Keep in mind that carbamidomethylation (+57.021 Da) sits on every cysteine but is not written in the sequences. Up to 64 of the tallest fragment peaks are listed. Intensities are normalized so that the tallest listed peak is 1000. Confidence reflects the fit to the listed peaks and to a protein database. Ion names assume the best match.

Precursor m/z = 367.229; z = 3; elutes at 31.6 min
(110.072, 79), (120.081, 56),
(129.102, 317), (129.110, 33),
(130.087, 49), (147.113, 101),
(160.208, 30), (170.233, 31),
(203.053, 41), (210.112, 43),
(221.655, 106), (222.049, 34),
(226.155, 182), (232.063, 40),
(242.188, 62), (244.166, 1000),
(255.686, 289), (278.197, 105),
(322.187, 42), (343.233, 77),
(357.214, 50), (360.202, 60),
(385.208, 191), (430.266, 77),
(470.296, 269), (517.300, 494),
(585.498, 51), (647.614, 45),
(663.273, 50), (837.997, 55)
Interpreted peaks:
- y1, 147.11
- y2, 244.17
- y3, 343.23
- y4, 430.27
- y5, 517.30
- b2, 242.19
- b4, 470.30
- y1-H2O, 129.10
- y1-NH3, 130.09
- y2-H2O, 226.16
- internal KEV, 357.21
Sequences that fit:
* LKEVISSVPK	high
Modifications: none
Molecular formula: C50H90N12O15
Matched intensity: 66%
Residues the ladder does not order: L1-K2, E3-V4

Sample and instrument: The sample is from Homo sapiens. Digestion protease: trypsin. Method used for fragmentation: HCD.